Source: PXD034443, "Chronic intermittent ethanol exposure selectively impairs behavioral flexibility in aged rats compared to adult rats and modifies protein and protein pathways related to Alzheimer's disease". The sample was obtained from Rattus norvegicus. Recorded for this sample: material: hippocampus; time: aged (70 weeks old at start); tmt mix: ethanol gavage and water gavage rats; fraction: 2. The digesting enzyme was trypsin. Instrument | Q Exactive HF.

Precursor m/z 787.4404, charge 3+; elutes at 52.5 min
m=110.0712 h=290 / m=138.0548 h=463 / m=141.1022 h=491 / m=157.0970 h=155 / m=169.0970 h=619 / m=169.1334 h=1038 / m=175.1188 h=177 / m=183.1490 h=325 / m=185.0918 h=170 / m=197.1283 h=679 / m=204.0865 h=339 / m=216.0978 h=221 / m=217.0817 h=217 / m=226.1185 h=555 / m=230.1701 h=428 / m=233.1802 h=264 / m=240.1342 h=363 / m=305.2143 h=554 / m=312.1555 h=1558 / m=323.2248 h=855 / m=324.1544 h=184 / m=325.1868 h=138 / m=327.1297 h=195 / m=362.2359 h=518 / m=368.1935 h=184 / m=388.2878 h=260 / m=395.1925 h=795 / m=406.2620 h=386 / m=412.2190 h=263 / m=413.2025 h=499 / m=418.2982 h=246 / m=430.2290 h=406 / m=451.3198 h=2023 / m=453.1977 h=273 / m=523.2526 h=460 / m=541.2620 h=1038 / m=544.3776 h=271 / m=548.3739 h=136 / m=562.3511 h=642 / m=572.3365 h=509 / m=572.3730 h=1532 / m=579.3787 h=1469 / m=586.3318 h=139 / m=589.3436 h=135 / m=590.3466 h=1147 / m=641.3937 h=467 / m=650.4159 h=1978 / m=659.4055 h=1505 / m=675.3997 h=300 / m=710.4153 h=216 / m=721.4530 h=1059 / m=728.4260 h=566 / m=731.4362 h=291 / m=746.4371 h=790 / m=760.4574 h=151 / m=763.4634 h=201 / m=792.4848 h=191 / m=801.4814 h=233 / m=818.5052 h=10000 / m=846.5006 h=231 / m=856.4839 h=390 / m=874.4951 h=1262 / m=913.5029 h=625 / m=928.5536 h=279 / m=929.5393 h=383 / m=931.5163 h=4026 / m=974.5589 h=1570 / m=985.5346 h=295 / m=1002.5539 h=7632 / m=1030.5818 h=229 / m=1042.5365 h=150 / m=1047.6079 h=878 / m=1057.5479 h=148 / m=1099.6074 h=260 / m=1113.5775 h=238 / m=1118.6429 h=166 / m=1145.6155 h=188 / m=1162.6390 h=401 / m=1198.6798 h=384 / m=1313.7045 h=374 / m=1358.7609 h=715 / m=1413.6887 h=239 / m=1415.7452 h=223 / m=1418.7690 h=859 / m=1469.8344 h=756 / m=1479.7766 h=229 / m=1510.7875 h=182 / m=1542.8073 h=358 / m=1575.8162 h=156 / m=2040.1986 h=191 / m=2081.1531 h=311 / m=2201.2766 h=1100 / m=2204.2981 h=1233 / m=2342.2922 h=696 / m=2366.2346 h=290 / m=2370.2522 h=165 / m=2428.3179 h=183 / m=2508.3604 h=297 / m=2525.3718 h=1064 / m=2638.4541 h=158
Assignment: (tmtpro)-GPLSSQGAPVDTQPAAQK(tmtpro), probability 0.99
Precursor mass error: +0.0 ppm; Bond coverage: 15 of 17; Protein: Synaptojanin-1 (Synj1, Q62910); Protein's organism: Rattus norvegicus; Residues whose order the peaks leave open: P2-L3, T12-Q13
Identified fragments: 818.5052: y5 | 1002.5539: b8 | 931.5163: b7 | 451.3198: y1 | 650.4159: y3 | 974.5589: a8 | 312.1555: internal-PVD | 572.3730: b3 | 659.4055: b4 | 579.3787: y2 | 874.4951: b6 | 721.4530: y4 | 169.1334: internal-PV-CO | 541.2620: internal-PVDTQ | 1047.6079: y7 | 746.4371: b5 | 1358.7609: y10 | 197.1283: internal-PV | 562.3511: y2-NH3 | 913.5029: b7-H2O | 169.0970: internal-AP | 728.4260: b5-H2O | 226.1185: internal-QP | 305.2143: whole tag | 362.2359: b1 | 413.2025: internal-PVDT | 141.1022: internal-AP-CO | 641.3937: b4-H2O | 1162.6390: y8 | 856.4839: b6-H2O | 1198.6798: b10 | 929.5393: y6-NH3 | 1313.7045: b11 | 240.1342: internal-PAA | 1542.8073: b13 | 985.5346: b8-NH3 | 544.3776: a3 | 1099.6074: b9 | 801.4814: y5-NH3 | 846.5006: a6 | 1030.5818: y7-NH3 | 216.0978: internal-SQ | 217.0817: internal-DT | 1145.6155: y8-NH3 | 368.1935: internal-QPAA | 325.1868: internal-GAPV